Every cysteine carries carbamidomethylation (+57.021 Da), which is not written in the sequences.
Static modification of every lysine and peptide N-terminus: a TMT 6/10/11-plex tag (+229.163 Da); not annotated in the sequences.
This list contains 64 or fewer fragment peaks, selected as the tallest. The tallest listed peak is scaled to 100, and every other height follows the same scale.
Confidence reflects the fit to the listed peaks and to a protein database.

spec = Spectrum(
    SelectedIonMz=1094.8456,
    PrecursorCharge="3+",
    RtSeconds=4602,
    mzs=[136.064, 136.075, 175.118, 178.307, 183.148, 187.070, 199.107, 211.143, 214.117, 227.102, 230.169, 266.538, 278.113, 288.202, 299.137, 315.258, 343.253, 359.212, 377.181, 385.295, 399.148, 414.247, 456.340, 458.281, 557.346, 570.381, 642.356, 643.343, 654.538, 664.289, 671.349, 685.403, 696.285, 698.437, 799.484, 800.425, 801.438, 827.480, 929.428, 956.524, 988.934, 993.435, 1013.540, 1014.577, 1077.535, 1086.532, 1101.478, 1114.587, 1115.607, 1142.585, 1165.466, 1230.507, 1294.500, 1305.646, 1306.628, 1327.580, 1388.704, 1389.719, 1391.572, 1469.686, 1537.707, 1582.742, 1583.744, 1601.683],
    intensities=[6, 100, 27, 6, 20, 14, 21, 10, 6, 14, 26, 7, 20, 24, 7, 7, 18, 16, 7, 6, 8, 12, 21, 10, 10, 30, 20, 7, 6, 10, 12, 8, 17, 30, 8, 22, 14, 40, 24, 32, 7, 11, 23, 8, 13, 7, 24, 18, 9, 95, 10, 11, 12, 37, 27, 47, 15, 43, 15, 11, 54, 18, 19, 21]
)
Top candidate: LLNQEEGEYYNVPIPEGDEEGNM(+15.99)ELR
Chance of being right: 0.99
Modifications: oxidation on M23; Chemical formula: C138[13C]4H217N34[15N]O52S; Calculated monoisotopic mass: 3281.5237 Da; Share of listed intensity explained: 72%; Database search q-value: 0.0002; Observed mass: 3281.515 Da; Residues whose order the peaks leave open: Y10-N11, P13-I14, G17-D18, E19-E24
Ions assigned: 136.075 immonium Y, 1142.585 b8, 1537.707 y14-CH4SO, 827.480 b5, 1305.646 b9, 956.524 b6, 698.437 b4, 570.381 b3, 175.118 y1, 230.169 cleaved tag, 288.202 y2, 929.428 y8-CH4SO, 1101.478 y10-CH4SO, 1013.540 b7, 456.340 b2, 1601.683 y14, 199.107 int(PE-CO), 278.113 int(YN), 183.148 int(PI-CO), 1583.744 b11 iso1, 343.253 b1, 1114.587 a8, 1582.742 b11, 696.285 y12++, 1391.572 y12, 227.102 int(PE), 187.070 int(EG), 1294.500 y11, 671.349 y6-CH4SO, 993.435 y8, 211.143 int(PI), 1165.466 y10, 664.289 y12-CH4SO++, 799.484 a5, 399.148 int(PEGD), 377.181 int(YNV), 315.258 a1, 214.117 int(NV)

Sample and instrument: The study covers Homo sapiens and Mus musculus. Sample conditions: method: TMT isobaric labelling, high pH reversed-phase fractionation, nanoLC-MS/MS DDA; fraction: fraction 7. Digestion of the proteins employed trypsin. The data were collected using HCD fragmentation.